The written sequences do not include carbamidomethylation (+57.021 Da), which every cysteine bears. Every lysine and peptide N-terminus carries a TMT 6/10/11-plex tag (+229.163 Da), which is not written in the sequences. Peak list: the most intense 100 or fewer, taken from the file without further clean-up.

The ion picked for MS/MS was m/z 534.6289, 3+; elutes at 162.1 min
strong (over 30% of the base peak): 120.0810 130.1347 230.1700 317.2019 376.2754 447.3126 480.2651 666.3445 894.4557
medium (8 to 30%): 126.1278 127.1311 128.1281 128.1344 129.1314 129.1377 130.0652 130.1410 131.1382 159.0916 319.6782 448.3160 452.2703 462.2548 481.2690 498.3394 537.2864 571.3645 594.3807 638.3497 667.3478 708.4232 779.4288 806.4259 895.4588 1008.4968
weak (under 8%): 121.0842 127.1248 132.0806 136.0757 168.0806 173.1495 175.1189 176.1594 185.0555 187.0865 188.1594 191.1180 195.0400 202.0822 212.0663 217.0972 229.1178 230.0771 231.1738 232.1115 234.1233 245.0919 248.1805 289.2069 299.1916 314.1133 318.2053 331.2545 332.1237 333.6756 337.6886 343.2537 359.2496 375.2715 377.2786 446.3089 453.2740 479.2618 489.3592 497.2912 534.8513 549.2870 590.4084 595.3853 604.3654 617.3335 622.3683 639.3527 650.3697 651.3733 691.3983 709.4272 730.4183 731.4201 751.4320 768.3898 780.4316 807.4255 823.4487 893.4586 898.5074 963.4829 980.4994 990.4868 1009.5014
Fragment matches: 376.2754 -> y1, 447.3126 -> y2, 594.3807 -> y3, 708.4232 -> y4, 823.4487 -> y5, 317.2019 -> b1, 480.2651 -> b2, 666.3445 -> b3, 779.4288 -> b4, 894.4557 -> b5, 1008.4968 -> b6, 359.2496 -> y1-17, 691.3983 -> y4-17, 806.4259 -> y5-17, 462.2548 -> b2-18, 990.4868 -> b6-18, 289.2069 -> a1, 452.2703 -> a2, 638.3497 -> a3, 751.4320 -> a4, 980.4994 -> a6, 202.0822 -> internal-DN-28, 229.1178 -> internal-LD, 230.0771 -> internal-DN, 120.0810 -> imm F, 136.0757 -> imm Y, 159.0916 -> imm W, 230.1700 -> whole tag, 126.1278 -> tag reporter, 127.1248 -> tag reporter, 127.1311 -> tag reporter, 128.1281 -> tag reporter, 128.1344 -> tag reporter, 129.1314 -> tag reporter, 129.1377 -> tag reporter, 130.1347 -> tag reporter, 130.1410 -> tag reporter, 131.1382 -> tag reporter, 121.0842 -> imm F isotope, 231.1738 -> whole tag isotope, 318.2053 -> b1 isotope, 377.2786 -> y1 isotope, 448.3160 -> y2 isotope, 453.2740 -> a2 isotope, 481.2690 -> b2 isotope, 595.3853 -> y3 isotope, 639.3527 -> a3 isotope, 667.3478 -> b3 isotope, 709.4272 -> y4 isotope, 780.4316 -> b4 isotope, 807.4255 -> y5-17 isotope, 895.4588 -> b5 isotope, 1009.5014 -> b6 isotope
Assignment: SYWLDNFAK, 0.99
Chemical formula: C71[13C]8H114N14[15N]2O19 | Calculated monoisotopic mass: 1600.8655 Da | Error: -0.4 ppm | Matched intensity: 83% | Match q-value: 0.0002 | From protein: Mitochondrial adenyl nucleotide antiporter SLC25A24 (SLC25A24, Q6NUK1) | Location: 370-378 | Taxon: Homo sapiens | Precursor neutral mass: 1600.865 Da | Order not fixed by the main ion series: none

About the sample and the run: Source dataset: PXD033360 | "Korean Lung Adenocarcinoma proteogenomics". The biological source of the sample is Homo sapiens. Sample details: material: lung tissue; clinical group: never-smoker lung adenocarcinoma without EGFR or ALK alteration; extract: tryptic peptides, high-pH reversed-phase fraction, global proteome; fraction: 19. The digest was prepared with trypsin. Spectra were recorded on Q Exactive using HCD fragmentation.